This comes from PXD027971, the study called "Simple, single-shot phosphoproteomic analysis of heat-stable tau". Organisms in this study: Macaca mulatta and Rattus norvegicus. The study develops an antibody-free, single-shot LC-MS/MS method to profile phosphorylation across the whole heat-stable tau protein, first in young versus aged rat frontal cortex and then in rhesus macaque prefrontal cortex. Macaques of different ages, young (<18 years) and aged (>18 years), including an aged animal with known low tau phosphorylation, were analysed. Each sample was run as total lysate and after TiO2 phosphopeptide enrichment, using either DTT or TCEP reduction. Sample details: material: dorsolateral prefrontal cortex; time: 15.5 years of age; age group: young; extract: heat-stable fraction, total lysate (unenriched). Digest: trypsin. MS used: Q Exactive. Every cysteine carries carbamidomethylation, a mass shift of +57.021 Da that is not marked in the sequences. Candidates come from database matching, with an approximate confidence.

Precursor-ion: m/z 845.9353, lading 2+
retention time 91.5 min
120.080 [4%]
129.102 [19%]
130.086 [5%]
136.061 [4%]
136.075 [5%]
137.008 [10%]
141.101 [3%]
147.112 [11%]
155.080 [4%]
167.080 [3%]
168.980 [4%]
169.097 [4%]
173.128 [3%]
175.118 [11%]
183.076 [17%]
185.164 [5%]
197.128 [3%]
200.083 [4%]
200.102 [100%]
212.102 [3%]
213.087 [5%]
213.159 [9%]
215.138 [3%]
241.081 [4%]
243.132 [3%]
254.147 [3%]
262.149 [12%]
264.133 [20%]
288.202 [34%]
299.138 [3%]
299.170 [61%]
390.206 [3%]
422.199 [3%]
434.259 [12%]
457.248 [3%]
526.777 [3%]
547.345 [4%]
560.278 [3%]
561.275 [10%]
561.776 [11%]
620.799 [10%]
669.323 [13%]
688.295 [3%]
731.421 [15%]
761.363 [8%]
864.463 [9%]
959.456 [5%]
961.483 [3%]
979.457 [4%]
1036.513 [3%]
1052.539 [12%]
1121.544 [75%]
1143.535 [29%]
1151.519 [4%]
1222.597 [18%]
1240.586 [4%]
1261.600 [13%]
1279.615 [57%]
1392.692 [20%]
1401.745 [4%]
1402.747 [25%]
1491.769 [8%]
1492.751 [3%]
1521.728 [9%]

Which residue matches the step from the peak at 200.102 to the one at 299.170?
That is a gap of 99.068, so it matches valine (V) (residue mass 99.068).

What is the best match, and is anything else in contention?
AQVIGTPCSTQ(deam)ISSLK [95%]

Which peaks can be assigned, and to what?
200.102 = b2, 1121.544 = y10, 299.170 = b3, 1279.615 = y12, 1392.692 = y13, 129.102 = y1-H2O, 1222.597 = y11, 183.076 = b2-NH3, 1261.600 = y12-H2O, 434.259 = y4, 561.776 = y10++ M+1, 147.112 = y1, 561.275 = y10++, 213.159 = int(VI), 864.463 = y8, 1491.769 = y14, 130.086 = y1-NH3, 185.164 = int(VI-CO), 1240.586 = b12-NH3, 547.345 = y5, 688.295 = int(PCSTQ(deam)I), 215.138 = int(Q(deam)I-CO), 243.132 = int(Q(deam)I)

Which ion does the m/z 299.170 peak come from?
m/z: 299.170 | Ion: b3 | Description: the first 3 residues (AQV), charge 1+

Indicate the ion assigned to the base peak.
The signal at m/z 200.102 corresponds to b2, namely the first 2 residues (AQ), charge 1+.